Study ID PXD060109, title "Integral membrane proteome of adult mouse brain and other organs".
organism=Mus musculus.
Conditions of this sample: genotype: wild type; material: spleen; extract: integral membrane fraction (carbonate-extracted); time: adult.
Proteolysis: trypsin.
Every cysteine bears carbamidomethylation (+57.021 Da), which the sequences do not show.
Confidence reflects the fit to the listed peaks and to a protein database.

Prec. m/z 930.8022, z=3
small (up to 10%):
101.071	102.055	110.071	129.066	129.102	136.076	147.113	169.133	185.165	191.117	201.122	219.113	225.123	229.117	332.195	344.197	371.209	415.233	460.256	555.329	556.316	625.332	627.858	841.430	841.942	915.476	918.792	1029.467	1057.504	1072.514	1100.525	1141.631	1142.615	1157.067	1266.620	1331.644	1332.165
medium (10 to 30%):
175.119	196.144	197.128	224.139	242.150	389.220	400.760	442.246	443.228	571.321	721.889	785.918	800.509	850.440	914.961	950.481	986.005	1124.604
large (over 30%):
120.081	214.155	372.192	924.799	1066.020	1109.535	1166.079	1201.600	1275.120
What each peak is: y(1) at 175.119, y(7) at 800.509, y(7) 2+ at 400.760, y(10) at 1141.631, y(10) 2+ at 571.321, y(11) 2+ at 627.858, y(13) 2+ at 721.889, y(14) 2+ at 785.918, y(15) 2+ at 850.440, y(16) 2+ at 914.961, y(17) 2+ at 950.481, y(18) 2+ at 986.005, y(19) 2+ at 1066.020, y(20) 2+ at 1109.535, y(21) 2+ at 1166.079, y(22) 2+ at 1201.600, y(23) 2+ at 1275.120, y(24) 2+ at 1331.644, b(2) at 242.150, b(3) at 389.220, b(4) at 460.256, y(10)-NH3 at 1124.604, y(15)-H2O 2+ at 841.430, y(15)-NH3 2+ at 841.942, y(19)-NH3 2+ at 1057.504, y(20)-H2O 2+ at 1100.525, y(21)-H2O 2+ at 1157.067, y(23)-NH3 2+ at 1266.620, b(2)-H2O at 224.139, b(2)-NH3 at 225.123, b(3)-H2O at 371.209, b(3)-NH3 at 372.192, b(4)-H2O at 442.246, b(4)-NH3 at 443.228, b(5)-H2O at 555.329, b(5)-NH3 at 556.316, a(1) at 101.071, a(2) at 214.155, p-H2O 3+ at 924.799, int. FA-CO at 191.117, int. LS at 201.122, int. FA at 219.113, int. DL at 229.117, int. LFA at 332.195, Imm-E at 102.055, Imm-F at 120.081
Rank 1: QLFALSCAAEEQGMLPEDLSGVIRR
Confidence in the match: 0.99
Not ruled out: n/a
Modified residues: only the fixed ones
Formula: C119H196N34O39S2
Bond coverage: 16 of 24
Protein match: Guanine nucleotide-binding protein G(i) subunit alpha-2 (Gnai2, P08752)
Position in protein: 106-130
Observed mass: 2789.385 Da